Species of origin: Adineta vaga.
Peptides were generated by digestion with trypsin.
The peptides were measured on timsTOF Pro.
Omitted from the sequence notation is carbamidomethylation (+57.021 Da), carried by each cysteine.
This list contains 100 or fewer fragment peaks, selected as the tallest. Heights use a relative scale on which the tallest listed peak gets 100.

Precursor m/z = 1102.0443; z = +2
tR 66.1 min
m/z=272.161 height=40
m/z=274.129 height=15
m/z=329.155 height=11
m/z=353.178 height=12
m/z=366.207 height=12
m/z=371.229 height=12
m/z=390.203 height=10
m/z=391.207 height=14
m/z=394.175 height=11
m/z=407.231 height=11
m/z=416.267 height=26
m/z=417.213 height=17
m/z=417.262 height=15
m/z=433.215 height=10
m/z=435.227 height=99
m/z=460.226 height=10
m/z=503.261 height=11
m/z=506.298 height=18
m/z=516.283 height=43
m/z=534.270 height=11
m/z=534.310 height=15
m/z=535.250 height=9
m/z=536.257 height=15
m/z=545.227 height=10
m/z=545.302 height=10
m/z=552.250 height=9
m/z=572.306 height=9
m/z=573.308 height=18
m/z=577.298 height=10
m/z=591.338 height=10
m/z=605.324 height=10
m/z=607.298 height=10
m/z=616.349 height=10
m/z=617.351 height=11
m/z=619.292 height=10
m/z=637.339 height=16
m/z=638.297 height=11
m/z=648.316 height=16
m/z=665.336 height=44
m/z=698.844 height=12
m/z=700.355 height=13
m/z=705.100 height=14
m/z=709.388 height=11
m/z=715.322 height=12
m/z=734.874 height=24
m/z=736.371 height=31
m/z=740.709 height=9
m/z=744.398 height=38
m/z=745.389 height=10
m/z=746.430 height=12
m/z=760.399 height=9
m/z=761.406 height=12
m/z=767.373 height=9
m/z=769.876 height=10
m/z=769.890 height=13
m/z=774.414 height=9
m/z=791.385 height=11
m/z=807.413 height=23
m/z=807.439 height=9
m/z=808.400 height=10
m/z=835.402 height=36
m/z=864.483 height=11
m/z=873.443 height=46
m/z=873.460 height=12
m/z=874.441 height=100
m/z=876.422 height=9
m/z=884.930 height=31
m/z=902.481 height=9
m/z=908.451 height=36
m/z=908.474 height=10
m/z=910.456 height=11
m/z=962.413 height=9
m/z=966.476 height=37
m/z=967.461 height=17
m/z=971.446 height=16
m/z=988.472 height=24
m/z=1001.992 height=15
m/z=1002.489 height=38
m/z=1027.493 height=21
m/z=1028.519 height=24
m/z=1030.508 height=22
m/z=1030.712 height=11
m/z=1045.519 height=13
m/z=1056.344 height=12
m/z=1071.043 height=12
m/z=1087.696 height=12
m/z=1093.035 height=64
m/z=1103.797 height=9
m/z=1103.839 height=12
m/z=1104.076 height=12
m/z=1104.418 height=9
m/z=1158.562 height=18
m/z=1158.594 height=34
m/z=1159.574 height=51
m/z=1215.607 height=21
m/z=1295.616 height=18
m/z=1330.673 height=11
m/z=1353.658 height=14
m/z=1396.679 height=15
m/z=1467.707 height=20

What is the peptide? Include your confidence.
1. SLAYVMAATHGLDEQAEQLR | 0.99

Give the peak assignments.
- 435.227: b4
- 1093.035: precursor-18^2
- 873.443: y7
- 665.336: b6
- 516.283: b5-18
- 272.161: b3
- 744.398: y6
- 966.476: y17^2
- 908.451: b9
- 835.402: y15^2
- 736.371: b7
- 884.930: y16^2
- 416.267: y3
- 988.472: y8
- 807.413: b8
- 1215.607: b12
- 1027.493: b10-18
- 1467.707: y13
- 1158.562: y10
- 1295.616: y11
- 417.213: b4-18
- 637.339: a6
- 971.446: y8-17
- 648.316: y11^2
- 1001.992: y18^2
- 1396.679: y12
- 1045.519: b10
- 698.844: y12^2
- 407.231: a4
- 616.349: y5
- 769.876: y14^2
- 545.302: y4
- 876.422: y16-17^2

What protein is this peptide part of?
Coatomer subunit alpha (XAT740_LOCUS15964, A0A814KRY4, Adineta ricciae), residues 765 to 784; the same sequence is also encoded elsewhere (other genes: 2).

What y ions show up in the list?
y3, y4, y5, y6, y7, y8, y10, y11, y12, y13, y14, y15, y16, y17 and y18.

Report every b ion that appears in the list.
b3, b4, b6, b7, b8, b9, b10 and b12.